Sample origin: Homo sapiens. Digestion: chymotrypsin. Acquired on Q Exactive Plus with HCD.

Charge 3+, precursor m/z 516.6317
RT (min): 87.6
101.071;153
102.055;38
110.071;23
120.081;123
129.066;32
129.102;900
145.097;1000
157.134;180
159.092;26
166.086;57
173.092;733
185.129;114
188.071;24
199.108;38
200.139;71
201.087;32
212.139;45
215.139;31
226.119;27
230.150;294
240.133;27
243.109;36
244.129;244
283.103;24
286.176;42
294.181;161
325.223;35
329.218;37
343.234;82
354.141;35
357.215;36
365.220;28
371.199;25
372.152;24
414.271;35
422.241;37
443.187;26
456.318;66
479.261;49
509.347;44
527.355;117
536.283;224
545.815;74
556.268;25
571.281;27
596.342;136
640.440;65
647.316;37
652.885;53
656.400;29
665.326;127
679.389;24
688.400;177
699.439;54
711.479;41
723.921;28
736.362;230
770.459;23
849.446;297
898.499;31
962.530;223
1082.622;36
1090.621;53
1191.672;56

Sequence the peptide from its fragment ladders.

Precursor m/z 516.6317, charge 3+, neutral mass 1546.873 Da.

The y series is read from the C-terminus and starts from water plus a proton (19.018):
y1 166.086: +147.068 = F
y2 294.181: +128.095 = K
y3 365.220: +71.039 = A
y4 422.241: +57.021 = G
y5 479.261: +57.020 = G
y6 536.283: +57.022 = G
y7 665.326: +129.043 = E
y8 736.362: +71.036 = A
y9 849.446: +113.084 = L/I
y10 962.530: +113.084 = L/I
y11 1090.621: +128.091 = K
y12 1191.672: +101.051 = T
Difference between MH+ and the last y ion: 356.21 = an open gap

b series, read from the N-terminus, beginning at a proton (1.007):
b2 173.092: +172.085 = a gap that fits A + T (order open)
b3 244.129: +71.037 = A
b4 357.215: +113.086 = L/I
b ion 699.439: +342.224 = an open gap

Putting the steps together: {172.085}ALTKLLAEGGGAKF. This is not a full sequence. L = Leu or Ile.

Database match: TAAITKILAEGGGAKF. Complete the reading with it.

TA accounts for the 172.085 gap (calc. 172.085).
Total: 1546.872 Da calculated, 1546.873 Da from the precursor.

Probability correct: 99%
Peak assignments:
101.071	int. GA-CO
102.055	imm. E
120.081	imm. F
129.066	int. GA
145.097	a2+
157.134	int. AI-CO
166.086	y1+
173.092	b2+
185.129	int. AI
200.139	int. AK
201.087	int. AE
212.139	int. TK-H2O
215.139	int. IT
226.119	b3-H2O+
230.150	int. TK
240.133	y5++
243.109	int. GGGA
244.129	b3+
286.176	int. AIT
294.181	y2+
325.223	int. ITK-H2O
329.218	a4+
343.234	int. ITK
357.215	b4+
365.220	y3+
414.271	int. AITK
422.241	y4+
456.318	int. ITKI
479.261	y5+
536.283	y6+
545.815	y11++
596.342	y12++
647.316	y7-H2O+
652.885	y13++
665.326	y7+
679.389	y14-H2O++
688.400	y14++
699.439	b7+
723.921	y15++
736.362	y8+
849.446	y9+
962.530	y10+
1090.621	y11+
1191.672	y12+